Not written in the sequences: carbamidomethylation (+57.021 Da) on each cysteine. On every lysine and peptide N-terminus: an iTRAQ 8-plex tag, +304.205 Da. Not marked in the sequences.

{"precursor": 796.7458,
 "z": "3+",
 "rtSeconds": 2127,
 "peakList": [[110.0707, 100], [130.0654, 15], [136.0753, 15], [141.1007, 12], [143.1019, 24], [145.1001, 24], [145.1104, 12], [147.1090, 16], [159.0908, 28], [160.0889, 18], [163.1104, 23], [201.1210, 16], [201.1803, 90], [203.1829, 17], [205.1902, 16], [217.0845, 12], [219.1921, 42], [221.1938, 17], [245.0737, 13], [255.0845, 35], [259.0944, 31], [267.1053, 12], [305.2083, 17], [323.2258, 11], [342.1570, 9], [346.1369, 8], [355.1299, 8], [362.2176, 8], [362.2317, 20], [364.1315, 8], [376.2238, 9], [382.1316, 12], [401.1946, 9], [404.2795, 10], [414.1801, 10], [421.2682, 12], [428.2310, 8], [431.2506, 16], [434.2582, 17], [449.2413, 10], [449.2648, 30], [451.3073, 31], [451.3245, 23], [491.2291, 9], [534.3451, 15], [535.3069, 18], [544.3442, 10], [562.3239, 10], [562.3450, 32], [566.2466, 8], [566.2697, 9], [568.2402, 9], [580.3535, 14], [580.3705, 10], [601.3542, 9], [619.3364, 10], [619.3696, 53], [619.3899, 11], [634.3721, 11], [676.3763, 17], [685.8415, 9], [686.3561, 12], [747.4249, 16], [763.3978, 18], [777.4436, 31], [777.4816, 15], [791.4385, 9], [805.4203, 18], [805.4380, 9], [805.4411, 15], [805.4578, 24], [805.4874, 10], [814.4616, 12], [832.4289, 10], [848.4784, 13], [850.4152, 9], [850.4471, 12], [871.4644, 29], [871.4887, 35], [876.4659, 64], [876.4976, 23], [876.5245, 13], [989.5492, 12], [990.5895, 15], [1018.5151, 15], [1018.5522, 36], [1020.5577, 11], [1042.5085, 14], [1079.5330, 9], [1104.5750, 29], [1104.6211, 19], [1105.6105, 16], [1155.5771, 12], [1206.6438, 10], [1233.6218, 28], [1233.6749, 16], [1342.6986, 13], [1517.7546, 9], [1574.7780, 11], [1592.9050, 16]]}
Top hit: GSLGWAIDEHFGSFEK - secure, 99%
Formula: C96[13C]14H162N26[15N]2O31 | Explained intensity: 33% | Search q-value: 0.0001 | Residues the ladder does not order: I7-D8, S13-F14
Peak identities: 110.0707 is Imm-H, 159.0908 is Imm-W, 342.1570 is int(HFG), 362.2317 is b_1, 382.1316 is int(DEH), 421.2682 is a_2, 428.2310 is int(LGWA), 431.2506 is b_2-H2O, 449.2648 is b_2, 451.3245 is y_1, 534.3451 is a_3, 544.3442 is b_3-H2O, 562.3450 is b_3, 580.3535 is y_2, 601.3542 is b_4-H2O, 619.3696 is b_4, 685.8415 is b_10^2, 805.4578 is b_5, 814.4616 is y_4, 871.4887 is y_5, 876.4976 is b_6, 1018.5522 is y_6, 1104.6211 is b_8, 1233.6218 is b_9, 1517.7546 is b_11, 1574.7780 is b_12

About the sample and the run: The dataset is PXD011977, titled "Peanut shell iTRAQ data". organism=Arachis hypogaea. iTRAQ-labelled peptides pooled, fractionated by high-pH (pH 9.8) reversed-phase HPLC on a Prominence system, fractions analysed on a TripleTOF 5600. Digestion enzyme: trypsin. Which instrument? TripleTOF 5600.